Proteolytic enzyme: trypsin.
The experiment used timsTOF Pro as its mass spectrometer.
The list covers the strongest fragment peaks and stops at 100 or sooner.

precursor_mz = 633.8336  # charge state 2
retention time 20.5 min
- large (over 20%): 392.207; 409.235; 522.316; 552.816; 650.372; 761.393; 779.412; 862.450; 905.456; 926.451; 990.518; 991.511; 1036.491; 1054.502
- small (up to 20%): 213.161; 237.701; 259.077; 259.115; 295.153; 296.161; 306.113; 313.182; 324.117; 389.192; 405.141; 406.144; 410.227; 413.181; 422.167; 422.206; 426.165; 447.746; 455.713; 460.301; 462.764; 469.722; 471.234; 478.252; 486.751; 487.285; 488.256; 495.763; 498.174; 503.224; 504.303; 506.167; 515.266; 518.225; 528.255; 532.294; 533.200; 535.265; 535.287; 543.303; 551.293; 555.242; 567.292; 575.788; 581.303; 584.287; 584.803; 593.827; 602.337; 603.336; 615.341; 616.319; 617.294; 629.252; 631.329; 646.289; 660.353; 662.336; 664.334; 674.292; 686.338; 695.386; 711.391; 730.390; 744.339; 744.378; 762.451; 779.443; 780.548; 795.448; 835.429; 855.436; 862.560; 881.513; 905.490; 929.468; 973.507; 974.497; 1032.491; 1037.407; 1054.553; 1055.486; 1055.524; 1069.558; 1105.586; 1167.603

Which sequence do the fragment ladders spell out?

Precursor: m/z 633.8336; charge: 2+; neutral mass: 1265.653 Da.

Reading the y ions from the C-terminus, with water plus a proton (19.018) as the start:
y ion 409.235: +390.217 = a gap, left open
y ion 522.316: +113.081 = L/I
y ion 650.372: +128.056 = Q
y ion 779.412: +129.040 = E
y ion 926.451: +147.039 = M(+15.99)
y ion 1054.502: +128.051 = Q
y ion 1167.603: +113.101 = L/I
From the last y ion up to MH+: 99.06 = V

b-ion series, N-terminus onward, starting at 1.007 (a proton):
b2 213.161: +212.154 = a gap consistent with L/I + V
b4 488.256: +275.095 = a gap consistent with M(+15.99) + Q
b5 617.294: +129.038 = E

From these steps alone: VLQM(ox)EQL<390.217>. I and L are not distinguished.

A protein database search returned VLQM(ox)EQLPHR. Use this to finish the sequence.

The gap of 390.217 is PHR, calculated 390.213.
The peptide's calculated mass is 1265.655 Da.

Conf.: near certain
Ions assigned: 213.16 b2, 295.15 y2-NH3, 392.21 y3-NH3, 405.14 QM(ox)E internal, 409.24 y3, 471.23 b4-NH3, 488.26 b4, 504.30 y4-H2O, 518.23 LQM(ox)E internal, 522.32 y4, 533.20 QM(ox)EQ internal, 575.79 y9-NH3²⁺, 617.29 b5, 650.37 y5, 761.39 y6-H2O, 779.41 y6, 862.45 y7-CH4SO, 926.45 y7, 990.52 y8-CH4SO, 1036.49 y8-H2O, 1054.50 y8, 1167.60 y9